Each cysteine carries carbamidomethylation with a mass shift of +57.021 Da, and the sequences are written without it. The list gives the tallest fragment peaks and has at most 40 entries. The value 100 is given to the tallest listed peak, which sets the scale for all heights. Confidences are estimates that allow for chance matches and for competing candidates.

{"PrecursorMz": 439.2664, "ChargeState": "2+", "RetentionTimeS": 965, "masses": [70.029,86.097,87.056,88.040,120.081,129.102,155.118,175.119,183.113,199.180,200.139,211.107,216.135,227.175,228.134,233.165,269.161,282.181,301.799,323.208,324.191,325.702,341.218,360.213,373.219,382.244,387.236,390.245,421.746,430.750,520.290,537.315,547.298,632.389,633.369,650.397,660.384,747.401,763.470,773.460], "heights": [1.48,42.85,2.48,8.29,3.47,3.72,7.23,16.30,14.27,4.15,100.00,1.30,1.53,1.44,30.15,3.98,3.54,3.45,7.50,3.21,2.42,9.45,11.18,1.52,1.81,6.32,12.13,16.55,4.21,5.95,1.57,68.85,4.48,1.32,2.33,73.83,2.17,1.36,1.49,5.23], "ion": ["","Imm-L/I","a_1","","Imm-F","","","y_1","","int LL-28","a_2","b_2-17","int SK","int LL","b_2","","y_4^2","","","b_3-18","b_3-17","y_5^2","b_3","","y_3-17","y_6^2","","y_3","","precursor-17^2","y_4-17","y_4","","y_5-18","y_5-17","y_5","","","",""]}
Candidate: NLLFSKR
Confidence: almost certain
Modifications: none
Error: +0.1 ppm
Matched intensity: 83%
Protein's organism: Sordaria macrospora

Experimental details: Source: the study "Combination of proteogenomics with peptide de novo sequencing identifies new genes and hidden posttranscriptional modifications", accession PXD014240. The sample was sourced from Sordaria macrospora. Sample conditions: strain: R19027 (wild type); genotype: wild type; genome: PRJNA391581; material: mycelium; time: 7 days; medium: BMM liquid medium; method: trypsin digestion, pH 8. The digest was prepared with trypsin.